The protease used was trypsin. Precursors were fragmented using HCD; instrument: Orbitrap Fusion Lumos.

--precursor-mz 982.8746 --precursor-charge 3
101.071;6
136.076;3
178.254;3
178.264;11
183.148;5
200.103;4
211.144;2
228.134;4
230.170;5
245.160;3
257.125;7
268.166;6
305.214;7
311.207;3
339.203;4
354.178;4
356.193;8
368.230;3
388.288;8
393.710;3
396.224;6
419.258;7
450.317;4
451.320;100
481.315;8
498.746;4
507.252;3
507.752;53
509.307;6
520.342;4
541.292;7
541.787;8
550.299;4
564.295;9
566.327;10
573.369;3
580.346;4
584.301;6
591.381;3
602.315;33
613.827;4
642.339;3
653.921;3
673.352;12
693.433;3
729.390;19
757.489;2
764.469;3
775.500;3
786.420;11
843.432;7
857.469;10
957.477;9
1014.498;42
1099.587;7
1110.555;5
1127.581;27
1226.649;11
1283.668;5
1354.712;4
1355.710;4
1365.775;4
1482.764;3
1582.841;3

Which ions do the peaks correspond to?
y1 451.320, b7 1014.498, y2 602.315, b8 1127.581, b3 729.390, y3 673.352, b9 1226.649, b2 566.327, y5 857.469, b6 957.477, internal VGAQ 356.193, internal GAQ 257.125, whole tag 305.214, b5 843.432, a8 1099.587, b1 419.258, internal PLG 268.166, y2-H2O 584.301, imm Q 101.071, internal AQVP 396.224, internal PLGAGI 509.307, b10 1283.668, b8-NH3 1110.555, internal PL-CO 183.148, internal AQ 200.103, internal PLGA 339.203, y11 1365.775, b11 M+1 1355.710, internal QV 228.134, b11 1354.712, b12 1482.764, imm Y 136.076, internal PL 211.144

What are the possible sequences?
[+304.2071]-NFYGGNGIVGAQVPLGAGIALAC[+47.9847]K[+304.2071], probability 90%

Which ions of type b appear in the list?
b1, b2, b3, b5, b6, b7, b8, b9, b10, b11 and b12.

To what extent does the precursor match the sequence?
The expected m/z is 982.8716, making the error +3.0 ppm.

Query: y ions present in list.
y1, y2, y3, y5 and y11.